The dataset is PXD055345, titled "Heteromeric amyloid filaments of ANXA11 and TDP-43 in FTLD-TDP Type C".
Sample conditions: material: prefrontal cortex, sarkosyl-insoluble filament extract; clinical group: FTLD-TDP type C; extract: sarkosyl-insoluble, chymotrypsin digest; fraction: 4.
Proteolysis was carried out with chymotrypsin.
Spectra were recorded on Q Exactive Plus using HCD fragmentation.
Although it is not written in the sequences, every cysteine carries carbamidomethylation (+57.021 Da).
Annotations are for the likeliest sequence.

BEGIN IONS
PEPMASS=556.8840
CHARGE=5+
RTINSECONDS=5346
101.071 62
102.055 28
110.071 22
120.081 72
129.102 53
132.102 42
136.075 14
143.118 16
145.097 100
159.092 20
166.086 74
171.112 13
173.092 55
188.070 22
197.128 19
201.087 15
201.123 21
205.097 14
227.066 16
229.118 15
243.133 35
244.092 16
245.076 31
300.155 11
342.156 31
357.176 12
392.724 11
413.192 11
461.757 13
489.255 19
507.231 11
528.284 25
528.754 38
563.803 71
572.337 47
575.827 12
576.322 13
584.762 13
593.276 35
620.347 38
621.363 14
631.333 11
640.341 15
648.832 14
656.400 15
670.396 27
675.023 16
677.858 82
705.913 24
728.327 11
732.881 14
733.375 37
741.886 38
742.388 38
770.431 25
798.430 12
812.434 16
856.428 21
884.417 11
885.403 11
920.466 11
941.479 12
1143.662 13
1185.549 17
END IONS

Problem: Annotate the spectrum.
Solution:
205.097 y1 +W
342.156 y2 +H
413.192 y3 +A
856.428 y7
528.284 y9^2+ +AK
563.803 y10^2+ +A
620.347 y11^2+ +L
677.858 y12^2+ +D
741.886 y13^2+ +Q
798.430 y14^2+ +L
920.466 y16^2+ +DE
173.092 b2 +TA
812.434 b7
941.479 b8 +E
528.754 b9^2+ +D
1185.549 b10 +E
593.276 b10^2+
732.881 y13-H2O^2+
733.375 y13-NH3^2+
584.762 b10-NH3^2+
145.097 a2
143.118 int(VA-CO)
171.112 int(VA)
201.123 int(DL-CO)
227.066 int(ED-H2O)
229.118 int(DL)
243.133 int(LE)
244.092 int(QD)
245.076 int(ED)
300.155 int(DLA)
357.176 int(LQD)
101.071 Imm-Q
102.055 Imm-E
110.071 Imm-H
159.092 Imm-W
742.388 y13^2+ isotope

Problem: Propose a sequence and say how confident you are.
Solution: TAQNRQLEDELQDLAAKKESVAHW [very high]

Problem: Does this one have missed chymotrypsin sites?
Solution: 3 altogether: after L7, L11 and L14.